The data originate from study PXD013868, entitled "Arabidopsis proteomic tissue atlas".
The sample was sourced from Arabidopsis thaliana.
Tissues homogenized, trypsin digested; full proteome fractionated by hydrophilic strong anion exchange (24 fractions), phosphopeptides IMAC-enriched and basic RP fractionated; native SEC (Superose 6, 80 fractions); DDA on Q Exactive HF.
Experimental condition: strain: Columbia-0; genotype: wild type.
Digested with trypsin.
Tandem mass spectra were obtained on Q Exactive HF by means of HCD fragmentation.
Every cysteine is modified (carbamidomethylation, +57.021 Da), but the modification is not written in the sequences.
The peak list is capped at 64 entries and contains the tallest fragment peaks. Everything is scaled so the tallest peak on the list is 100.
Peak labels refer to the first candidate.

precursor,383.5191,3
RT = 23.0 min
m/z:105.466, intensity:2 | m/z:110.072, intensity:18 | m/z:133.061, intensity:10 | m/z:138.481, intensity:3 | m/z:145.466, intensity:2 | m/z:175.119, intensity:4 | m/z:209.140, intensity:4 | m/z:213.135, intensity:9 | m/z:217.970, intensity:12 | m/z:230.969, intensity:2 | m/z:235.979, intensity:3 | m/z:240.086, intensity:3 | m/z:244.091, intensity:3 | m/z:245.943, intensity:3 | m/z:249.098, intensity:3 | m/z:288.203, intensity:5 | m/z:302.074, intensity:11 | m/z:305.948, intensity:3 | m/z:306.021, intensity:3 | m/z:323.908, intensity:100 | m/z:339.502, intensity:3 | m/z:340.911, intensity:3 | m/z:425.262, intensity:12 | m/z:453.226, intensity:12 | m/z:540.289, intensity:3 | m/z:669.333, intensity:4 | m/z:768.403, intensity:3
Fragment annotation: 175.119 y1, 288.203 y2, 425.262 y3, 213.135 y3(2+), 540.289 y4, 669.333 y5, 768.403 y6, 244.091 b2, 110.072 H immonium
Putative peptide: DQHVEDHLR
Match confidence: 0.99
Also possible: none
Monoisotopic mass: 1147.5370 Da | Share of listed intensity explained: 25%